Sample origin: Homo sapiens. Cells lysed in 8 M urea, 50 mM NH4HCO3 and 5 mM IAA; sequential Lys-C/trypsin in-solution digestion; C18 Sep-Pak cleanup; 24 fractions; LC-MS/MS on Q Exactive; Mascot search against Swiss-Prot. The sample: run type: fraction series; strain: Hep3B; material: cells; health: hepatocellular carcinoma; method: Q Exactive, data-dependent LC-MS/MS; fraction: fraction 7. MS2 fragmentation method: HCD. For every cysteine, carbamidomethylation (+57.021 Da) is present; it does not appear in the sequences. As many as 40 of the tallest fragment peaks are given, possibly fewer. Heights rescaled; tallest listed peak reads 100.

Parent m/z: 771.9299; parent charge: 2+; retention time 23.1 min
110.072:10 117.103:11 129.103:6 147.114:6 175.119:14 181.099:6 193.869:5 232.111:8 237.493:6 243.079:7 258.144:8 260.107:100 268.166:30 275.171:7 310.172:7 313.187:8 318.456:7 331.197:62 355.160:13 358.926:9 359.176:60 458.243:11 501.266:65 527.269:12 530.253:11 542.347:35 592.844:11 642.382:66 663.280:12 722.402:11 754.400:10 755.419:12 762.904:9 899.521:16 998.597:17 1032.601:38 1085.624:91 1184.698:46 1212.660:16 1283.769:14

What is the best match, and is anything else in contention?
VCVVSVEKPTLPSK (0.99)

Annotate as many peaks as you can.
y_1+ = 147.114; y_3+ = 331.197; y_6+ = 642.382; y_8+ = 899.521; y_9+ = 998.597; y_10+ = 1085.624; y_11+ = 1184.698; y_11++ = 592.844; y_12+ = 1283.769; y_13++ = 722.402; b_2+ = 260.107; b_3+ = 359.176; b_4+ = 458.243; b_11+ = 1212.660; y_1-H2O+ = 129.103; y_3-H2O+ = 313.187; b_5-H2O+ = 527.269; a_2+ = 232.111; internal EK = 258.144

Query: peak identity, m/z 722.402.
The ion y_13++ accounts for m/z 722.402: the last 13 residues (CVVSVEKPTLPSK), charge 2+.

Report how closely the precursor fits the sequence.
The error is -2.2 ppm relative to the theoretical m/z of 771.9316.

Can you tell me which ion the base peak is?
The ion b_2+ accounts for m/z 260.107: the first 2 residues (VC), charge 1+.